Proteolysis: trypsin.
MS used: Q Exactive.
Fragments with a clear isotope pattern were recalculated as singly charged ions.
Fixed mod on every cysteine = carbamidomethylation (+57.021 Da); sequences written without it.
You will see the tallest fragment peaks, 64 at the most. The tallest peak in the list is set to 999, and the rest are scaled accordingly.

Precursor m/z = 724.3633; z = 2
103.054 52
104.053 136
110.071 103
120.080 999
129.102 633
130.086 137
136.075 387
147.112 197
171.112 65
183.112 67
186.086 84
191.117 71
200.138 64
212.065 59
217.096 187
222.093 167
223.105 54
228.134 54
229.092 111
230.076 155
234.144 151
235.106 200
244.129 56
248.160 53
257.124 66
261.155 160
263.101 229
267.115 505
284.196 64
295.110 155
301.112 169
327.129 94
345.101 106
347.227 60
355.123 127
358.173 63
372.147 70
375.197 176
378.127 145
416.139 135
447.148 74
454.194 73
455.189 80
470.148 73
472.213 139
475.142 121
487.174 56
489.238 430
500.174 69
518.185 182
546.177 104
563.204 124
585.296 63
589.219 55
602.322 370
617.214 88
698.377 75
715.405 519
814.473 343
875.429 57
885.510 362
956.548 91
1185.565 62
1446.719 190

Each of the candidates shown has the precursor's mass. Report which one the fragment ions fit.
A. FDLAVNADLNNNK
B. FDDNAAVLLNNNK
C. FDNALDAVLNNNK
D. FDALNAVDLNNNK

B.

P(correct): 99%
Matched peaks: 120.08 immonium F | 129.10 y1-H2O | 130.09 y1-NH3 | 147.11 y1 | 171.11 AV internal | 186.09 NA internal | 200.14 LN-CO internal | 228.13 LN internal | 229.09 NN internal | 230.08 DN internal | 235.11 a2 | 244.13 y2-NH3 | 257.12 NAA internal | 261.16 y2 | 263.10 b2 | 284.20 AVL internal | 301.11 DNA internal | 345.10 DDN internal | 358.17 y3-NH3 | 372.15 DNAA internal | 375.20 y3 | 378.13 b3 | 416.14 DDNA internal | 472.21 y4-NH3 | 475.14 b4-NH3 | 489.24 y4 | 546.18 b5-NH3 | 563.20 b5 | 585.30 y5-NH3 | 602.32 y5 | 617.21 b6-NH3 | 698.38 y6-NH3 | 715.41 y6 | 814.47 y7 | 885.51 y8 | 956.55 y9